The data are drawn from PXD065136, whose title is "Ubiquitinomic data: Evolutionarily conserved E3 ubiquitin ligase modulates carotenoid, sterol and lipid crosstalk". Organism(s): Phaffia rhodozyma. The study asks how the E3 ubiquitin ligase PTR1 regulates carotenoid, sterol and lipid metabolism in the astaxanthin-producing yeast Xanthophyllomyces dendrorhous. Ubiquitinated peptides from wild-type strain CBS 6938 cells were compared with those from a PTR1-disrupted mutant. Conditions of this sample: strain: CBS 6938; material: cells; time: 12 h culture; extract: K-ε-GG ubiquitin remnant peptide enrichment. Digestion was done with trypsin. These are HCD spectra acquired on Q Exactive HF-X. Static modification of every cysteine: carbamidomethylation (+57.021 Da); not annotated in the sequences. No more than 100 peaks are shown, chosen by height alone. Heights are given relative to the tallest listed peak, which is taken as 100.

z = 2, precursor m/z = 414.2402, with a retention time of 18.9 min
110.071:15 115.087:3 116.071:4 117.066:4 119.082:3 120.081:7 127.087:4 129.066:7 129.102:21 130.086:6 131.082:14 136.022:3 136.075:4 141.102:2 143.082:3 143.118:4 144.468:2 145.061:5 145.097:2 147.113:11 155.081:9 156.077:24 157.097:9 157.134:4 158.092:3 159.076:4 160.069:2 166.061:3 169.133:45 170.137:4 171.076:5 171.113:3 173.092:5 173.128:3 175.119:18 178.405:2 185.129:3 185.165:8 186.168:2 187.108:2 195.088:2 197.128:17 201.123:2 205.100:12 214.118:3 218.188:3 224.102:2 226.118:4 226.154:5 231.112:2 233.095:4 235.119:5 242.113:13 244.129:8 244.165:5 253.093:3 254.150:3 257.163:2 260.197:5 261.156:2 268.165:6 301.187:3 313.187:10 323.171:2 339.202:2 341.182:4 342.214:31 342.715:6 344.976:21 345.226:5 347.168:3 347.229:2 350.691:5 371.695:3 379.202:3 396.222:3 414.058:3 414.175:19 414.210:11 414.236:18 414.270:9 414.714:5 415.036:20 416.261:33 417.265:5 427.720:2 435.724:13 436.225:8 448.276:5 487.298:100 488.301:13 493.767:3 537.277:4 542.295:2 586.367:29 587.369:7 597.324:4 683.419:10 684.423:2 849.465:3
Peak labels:
  175.12 y1
  345.23 y3
  416.26 y4
  487.30 y5
  586.37 y6
  683.42 y7
  342.21 y7++
  145.06 b2
  242.11 b3
  341.18 b4
  158.09 y1-NH3
  257.16 y2-NH3
  224.10 b3-H2O
  323.17 b4-H2O
  117.07 a2
  214.12 a3
  313.19 a4
  254.15 internal-GPV
  268.17 internal-PVA
  339.20 internal-PVAA
  342.72 y7++ 13C
  417.27 y4 13C
  488.30 y5 13C
  587.37 y6 13C
  684.42 y7 13C
ID: SGPVAAAVR
Certainty: very high
Lower-ranked matches: none
PTMs: none
Precursor mass error: -0.3 ppm
Intensity explained: 39%
Protein match: Cytoplasm protein (A0A0F7SJK3)
Protein's organism: Phaffia rhodozyma
Observed mass: 826.466 Da